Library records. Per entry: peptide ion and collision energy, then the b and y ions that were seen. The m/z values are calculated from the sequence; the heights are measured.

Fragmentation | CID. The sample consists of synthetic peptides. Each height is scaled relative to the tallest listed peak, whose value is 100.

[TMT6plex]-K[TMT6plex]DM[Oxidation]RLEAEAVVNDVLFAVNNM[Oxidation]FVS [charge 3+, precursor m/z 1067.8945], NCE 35
1617.903|3 = b10
1584.773|3 = y14
1499.283|4 = b22++
1485.704|3 = y13
1447.798|4 = b8
1425.748|9 = b21++
1352.231|11 = b20++
1318.755|3 = b7
1308.128|4 = y23++
1295.209|15 = b19++
1256.634|3 = y11
1250.614|3 = y22++
1247.718|5 = b6
1238.188|100 = b18++
1188.654|80 = b17++
1177.096|4 = y21++
1157.566|15 = y10
1153.135|95 = b16++
1118.676|3 = b5
1079.601|34 = b15++
1044.482|16 = y9
1023.059|52 = b14++
1005.592|16 = b4
973.524|72 = b13++
916.011|18 = b12++
897.413|9 = y8
858.990|39 = b11++
849.490|18 = b3
826.376|15 = y7
809.455|46 = b10++
759.921|24 = b9++
727.308|8 = y6
724.403|8 = b8++
702.455|23 = b2
659.881|4 = b7++
624.363|9 = b6++
613.265|5 = y5
587.428|5 = b1
503.299|1 = b4++
499.222|3 = y4
352.187|9 = y3

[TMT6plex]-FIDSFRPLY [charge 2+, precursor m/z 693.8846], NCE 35
1010.531|10 = y8
995.551|6 = b6
897.446|10 = y7
839.450|7 = b5
782.420|78 = y6
605.350|100 = b3
603.348|19 = b8++
548.319|4 = y4
546.806|22 = b7++
498.279|30 = b6++
490.323|12 = b2
392.218|9 = y3
391.713|7 = y6++
377.239|12 = b1
295.165|1 = y2

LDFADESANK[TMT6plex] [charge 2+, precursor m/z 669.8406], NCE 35
1110.563|2 = y8
963.494|32 = y7
892.457|40 = y6
849.362|32 = b8
778.325|27 = b7
777.430|35 = y5
691.293|23 = b6
648.388|100 = y4
613.299|5 = y9++
562.251|34 = b5
561.356|56 = y3
555.785|49 = y8++
490.319|93 = y2
482.251|3 = y7++
447.224|11 = b4
376.276|49 = y1
229.118|1 = b2

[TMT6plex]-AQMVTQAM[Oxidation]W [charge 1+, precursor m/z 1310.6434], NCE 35
1106.554|55 = b8
1010.443|2 = y8
959.518|100 = b7
888.481|60 = b6
760.422|24 = b5
659.375|43 = b4
652.276|1 = y5
560.306|22 = b3
429.266|10 = b2

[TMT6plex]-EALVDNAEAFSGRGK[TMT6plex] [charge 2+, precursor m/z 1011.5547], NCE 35
1663.896|13 = y14
1646.834|3 = b14
1592.859|9 = y13
1589.812|6 = b13
1479.775|21 = y12
1433.711|2 = b12
1380.707|31 = y11
1376.690|3 = b11
1289.657|7 = b10
1265.680|100 = y10
1151.637|8 = y9
1142.589|11 = b9
1080.600|8 = y8
1071.552|23 = b8
951.557|37 = y7
942.509|11 = b7
880.520|10 = y6
871.472|11 = b6
832.452|39 = y14++
823.920|5 = b14++
796.933|4 = y13++
795.410|8 = b13++
757.429|95 = b5
740.391|2 = y12++
733.452|13 = y5
690.857|4 = y11++
646.420|6 = y4
642.402|17 = b4
633.344|52 = y10++
589.398|1 = y3
576.322|1 = y9++
543.334|27 = b3
476.282|3 = y7++
433.297|6 = y2
430.250|20 = b2
376.276|2 = y1
359.213|12 = b1

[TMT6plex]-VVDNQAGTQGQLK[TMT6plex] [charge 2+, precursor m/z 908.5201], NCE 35
1487.802|16 = y12
1440.764|24 = b12
1388.733|29 = y11
1327.680|26 = b11
1273.706|72 = y10
1199.622|7 = b10
1159.663|9 = y9
1142.600|40 = b9
1031.605|45 = y8
1014.542|10 = b8
960.568|50 = y7
856.473|54 = b6
802.498|20 = y5
785.435|52 = b5
744.404|7 = y12++
694.870|10 = y11++
674.440|26 = y4
657.377|25 = b4
637.357|2 = y10++
617.418|14 = y3
580.335|1 = y9++
543.334|100 = b3
489.360|14 = y2
480.787|2 = y7++
428.307|13 = b2
376.276|34 = y1
329.239|27 = b1

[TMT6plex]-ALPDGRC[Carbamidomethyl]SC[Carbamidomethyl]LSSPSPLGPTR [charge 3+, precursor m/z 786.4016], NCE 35
1359.671|1 = b10
1111.611|2 = y11
1092.043|3 = b19++
1028.999|5 = y19++
999.524|2 = b7
998.527|5 = y10
992.993|2 = b17++
972.457|9 = y18++
964.482|5 = b16++
911.495|3 = y9
907.940|2 = b15++
866.417|100 = y16++
859.414|5 = b14++
824.462|8 = y8
767.371|5 = b12++
759.856|3 = y14++
727.410|1 = y7
723.855|3 = b11++
683.393|1 = b5
680.339|2 = b10++
640.378|3 = y6
626.371|36 = b4
623.797|2 = b9++
543.325|1 = y5
430.241|1 = y4
420.250|2 = b6++
414.291|9 = b2
301.207|5 = b1